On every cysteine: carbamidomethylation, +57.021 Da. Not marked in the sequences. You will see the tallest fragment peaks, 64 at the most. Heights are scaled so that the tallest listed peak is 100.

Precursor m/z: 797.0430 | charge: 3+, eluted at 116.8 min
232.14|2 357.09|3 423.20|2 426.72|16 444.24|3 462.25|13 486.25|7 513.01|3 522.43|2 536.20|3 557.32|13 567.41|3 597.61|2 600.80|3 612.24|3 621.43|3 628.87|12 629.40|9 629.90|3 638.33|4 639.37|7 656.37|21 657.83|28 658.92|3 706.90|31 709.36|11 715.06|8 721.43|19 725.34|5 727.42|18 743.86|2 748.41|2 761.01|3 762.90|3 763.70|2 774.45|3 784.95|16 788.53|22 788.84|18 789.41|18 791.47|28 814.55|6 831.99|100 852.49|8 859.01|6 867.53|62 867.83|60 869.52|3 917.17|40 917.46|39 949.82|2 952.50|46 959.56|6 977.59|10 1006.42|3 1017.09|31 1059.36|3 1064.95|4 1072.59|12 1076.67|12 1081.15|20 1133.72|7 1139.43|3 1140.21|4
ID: IDQEAVASYVGGEFAPNGGAHSGR
Probability: 0.99
PTMs: none; Precursor mass error: -1.0 ppm; Matched intensity: 67%; Bonds covered: 13 of 23; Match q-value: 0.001; Order taken from the database: I1-D2, G12-F14, P16-S22, G23-R24
Matched peaks:
232.14|2 [y2] 357.09|3 [b3] 423.20|2 [?] 426.72|16 [y9^2] 444.24|3 [?] 462.25|13 [y10^2] 486.25|7 [b4] 513.01|3 [?] 522.43|2 [?] 536.20|3 [?] 557.32|13 [b5] 567.41|3 [?] 597.61|2 [?] 600.80|3 [?] 612.24|3 [?] 621.43|3 [?] 628.87|12 [y13^2] 629.40|9 [?] 629.90|3 [?] 638.33|4 [b6-H2O] 639.37|7 [b6-NH3] 656.37|21 [b6] 657.83|28 [?] 658.92|3 [?] 706.90|31 [y15^2] 709.36|11 [b7-H2O] 715.06|8 [?] 721.43|19 [y22^3] 725.34|5 [?] 727.42|18 [b7] 743.86|2 [?] 748.41|2 [?] 761.01|3 [?] 762.90|3 [?] 763.70|2 [?] 774.45|3 [?] 784.95|16 [?] 788.53|22 [y16^2] 788.84|18 [?] 789.41|18 [?] 791.47|28 [parent-H2O^3] 814.55|6 [b8] 831.99|100 [y17^2] 852.49|8 [y9] 859.01|6 [?] 867.53|62 [y18^2] 867.83|60 [?] 869.52|3 [?] 917.17|40 [y19^2] 917.46|39 [?] 949.82|2 [?] 952.50|46 [y20^2] 959.56|6 [b9-H2O] 977.59|10 [b9] 1006.42|3 [?] 1017.09|31 [y21^2] 1059.36|3 [?] 1064.95|4 [?] 1072.59|12 [?] 1076.67|12 [b10] 1081.15|20 [y22^2] 1133.72|7 [b11] 1139.43|3 [?] 1140.21|4 [?]

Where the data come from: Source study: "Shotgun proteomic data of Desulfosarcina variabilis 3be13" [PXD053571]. Species sampled: Desulfosarcina variabilis str. Montpellier. Experimental condition: strain: 3be13; material: cell pellet. Cleavage enzyme: trypsin. Recorded on Bruker Daltonics amaZon series. Low-resolution MS/MS; allow 0.5 m/z on fragment masses.